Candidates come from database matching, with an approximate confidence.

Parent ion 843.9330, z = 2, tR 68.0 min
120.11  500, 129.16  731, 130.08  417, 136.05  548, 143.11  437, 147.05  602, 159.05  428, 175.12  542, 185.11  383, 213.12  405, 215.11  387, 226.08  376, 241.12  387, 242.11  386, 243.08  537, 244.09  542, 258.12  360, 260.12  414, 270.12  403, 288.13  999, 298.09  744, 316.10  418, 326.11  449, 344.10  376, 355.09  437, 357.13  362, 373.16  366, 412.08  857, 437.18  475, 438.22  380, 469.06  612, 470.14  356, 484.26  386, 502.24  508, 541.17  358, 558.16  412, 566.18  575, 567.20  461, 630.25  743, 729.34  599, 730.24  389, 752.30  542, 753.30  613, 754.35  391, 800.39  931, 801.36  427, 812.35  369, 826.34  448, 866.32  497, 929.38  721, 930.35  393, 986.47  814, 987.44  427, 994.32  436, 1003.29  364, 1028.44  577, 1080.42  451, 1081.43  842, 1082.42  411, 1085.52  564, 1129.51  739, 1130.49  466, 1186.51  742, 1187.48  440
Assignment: E[Carbamidomethyl]ENGATVEAVQELIK (40%); alternatively EE[Carbamidomethyl]NGATVEAVQELIK (25%); alternatively [Carbamidomethyl]-EENGATVEAVQELIK (5%)
Ions assigned for the leading candidate:
* 147.05 = y1+
* 159.05 = a1+
* 260.12 = y2+
* 316.10 = b2+
* 373.16 = y3+
* 412.08 = b3-H2O+
* 469.06 = b4-H2O+
* 502.24 = y4+
* 558.16 = b5+
* 630.25 = y5+
* 729.34 = y6+
* 800.39 = y7+
* 801.36 = y7+ M+1
* 929.38 = y8+
* 930.35 = y8+ M+1
* 1028.44 = y9+
* 1129.51 = y10+
* 1130.49 = y10+ M+1

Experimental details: The sample was taken from Exaiptasia diaphana. The sample: material: host tissue fraction (symbionts removed). Digestion: trypsin. Instrument used: Orbitrap Fusion Lumos. Fragmentation used: HCD. Low-resolution MS/MS; allow 0.5 m/z on fragment masses.